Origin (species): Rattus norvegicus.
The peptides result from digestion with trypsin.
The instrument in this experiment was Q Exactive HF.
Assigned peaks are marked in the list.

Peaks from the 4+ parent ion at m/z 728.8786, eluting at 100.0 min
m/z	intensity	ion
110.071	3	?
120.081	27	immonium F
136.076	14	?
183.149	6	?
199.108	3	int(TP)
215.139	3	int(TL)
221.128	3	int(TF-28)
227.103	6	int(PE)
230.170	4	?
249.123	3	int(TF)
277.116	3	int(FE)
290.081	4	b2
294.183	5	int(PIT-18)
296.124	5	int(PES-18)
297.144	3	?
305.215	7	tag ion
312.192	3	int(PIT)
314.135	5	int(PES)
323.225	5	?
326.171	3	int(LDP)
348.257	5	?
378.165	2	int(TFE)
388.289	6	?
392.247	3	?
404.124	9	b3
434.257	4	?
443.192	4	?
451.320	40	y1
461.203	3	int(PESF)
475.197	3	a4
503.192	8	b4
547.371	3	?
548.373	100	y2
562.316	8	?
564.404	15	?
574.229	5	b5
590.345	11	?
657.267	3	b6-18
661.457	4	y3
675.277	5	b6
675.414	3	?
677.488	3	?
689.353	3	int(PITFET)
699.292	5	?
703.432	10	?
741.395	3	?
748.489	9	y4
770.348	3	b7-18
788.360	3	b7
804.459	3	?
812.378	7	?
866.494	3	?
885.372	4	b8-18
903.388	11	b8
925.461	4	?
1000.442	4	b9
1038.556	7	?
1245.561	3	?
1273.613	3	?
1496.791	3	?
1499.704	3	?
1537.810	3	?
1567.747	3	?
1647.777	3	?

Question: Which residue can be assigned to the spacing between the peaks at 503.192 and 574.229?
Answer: A difference of 71.037 is observed; it matches alanine (A), residue mass 71.037.

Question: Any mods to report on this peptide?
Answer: Yes; carbamidomethylation on C1 and a TMTpro tag on K23.

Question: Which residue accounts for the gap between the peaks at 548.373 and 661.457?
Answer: The match is leucine or isoleucine (L/I): gap 113.084, residue mass 113.084.

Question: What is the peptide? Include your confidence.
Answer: C(cam)ENVATLDPITFETPESFISLPK(tmtpro)
Estimated confidence: very high

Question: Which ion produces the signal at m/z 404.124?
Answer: The identity of the m/z 404.124 peak is b3: the first 3 residues (CEN), charge 1+.